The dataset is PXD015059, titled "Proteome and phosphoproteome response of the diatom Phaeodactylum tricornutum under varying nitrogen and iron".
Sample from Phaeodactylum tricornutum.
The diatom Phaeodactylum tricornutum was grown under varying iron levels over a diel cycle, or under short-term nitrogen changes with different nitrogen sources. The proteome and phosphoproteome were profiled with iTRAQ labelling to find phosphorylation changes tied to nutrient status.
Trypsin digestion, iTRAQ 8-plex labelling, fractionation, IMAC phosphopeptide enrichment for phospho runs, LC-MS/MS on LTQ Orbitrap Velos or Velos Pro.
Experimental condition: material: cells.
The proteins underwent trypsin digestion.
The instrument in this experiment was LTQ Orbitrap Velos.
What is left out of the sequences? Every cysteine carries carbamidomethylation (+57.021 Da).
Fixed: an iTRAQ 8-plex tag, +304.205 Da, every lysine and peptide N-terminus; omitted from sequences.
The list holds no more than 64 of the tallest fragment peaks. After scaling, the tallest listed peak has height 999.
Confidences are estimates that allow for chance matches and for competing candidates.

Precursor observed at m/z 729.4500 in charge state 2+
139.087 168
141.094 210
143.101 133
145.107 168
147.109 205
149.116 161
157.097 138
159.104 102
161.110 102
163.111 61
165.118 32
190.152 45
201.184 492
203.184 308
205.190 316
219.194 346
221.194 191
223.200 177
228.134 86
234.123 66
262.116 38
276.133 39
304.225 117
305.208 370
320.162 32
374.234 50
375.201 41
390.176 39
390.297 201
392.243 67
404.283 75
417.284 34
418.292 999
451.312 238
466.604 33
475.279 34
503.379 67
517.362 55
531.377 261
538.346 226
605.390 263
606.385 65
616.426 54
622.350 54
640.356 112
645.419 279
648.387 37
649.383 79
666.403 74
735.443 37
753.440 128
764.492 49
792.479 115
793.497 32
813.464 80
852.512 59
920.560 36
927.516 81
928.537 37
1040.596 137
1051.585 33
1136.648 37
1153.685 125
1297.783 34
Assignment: IINFQSK
Match confidence: very high
Molecular formula: C53[13C]14H112N16[15N]2O17; Theoretical neutral mass: 1456.8863 Da; Precursor mass error: -0.6 ppm; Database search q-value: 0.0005; Protein: Triosephosphate isomerase (PHATRDRAFT_50738, B7FT67); Position in protein: 284-290; Organism: Phaeodactylum tricornutum; Measured neutral mass: 1456.885 Da; Order not shown by the fragments: none
Peak assignments:
139.087 168 n/a
141.094 210 n/a
143.101 133 n/a
145.107 168 n/a
147.109 205 n/a
149.116 161 n/a
157.097 138 n/a
159.104 102 n/a
161.110 102 n/a
163.111 61 n/a
165.118 32 n/a
190.152 45 n/a
201.184 492 n/a
203.184 308 n/a
205.190 316 n/a
219.194 346 n/a
221.194 191 n/a
223.200 177 n/a
228.134 86 n/a
234.123 66 n/a
262.116 38 n/a
276.133 39 n/a
304.225 117 n/a
305.208 370 tag ion
320.162 32 n/a
374.234 50 n/a
375.201 41 INF internal
390.176 39 NFQ internal
390.297 201 a1
392.243 67 n/a
404.283 75 n/a
417.284 34 n/a
418.292 999 b1
451.312 238 y1
466.604 33 n/a
475.279 34 n/a
503.379 67 a2
517.362 55 n/a
531.377 261 b2
538.346 226 y2
605.390 263 n/a
606.385 65 n/a
616.426 54 n/a
622.350 54 n/a
640.356 112 n/a
645.419 279 b3
648.387 37 y3-H2O
649.383 79 y3-NH3
666.403 74 y3
735.443 37 n/a
753.440 128 n/a
764.492 49 a4
792.479 115 b4
793.497 32 n/a
813.464 80 y4
852.512 59 n/a
920.560 36 b5
927.516 81 y5
928.537 37 n/a
1040.596 137 y6
1051.585 33 n/a
1136.648 37 n/a
1153.685 125 n/a
1297.783 34 n/a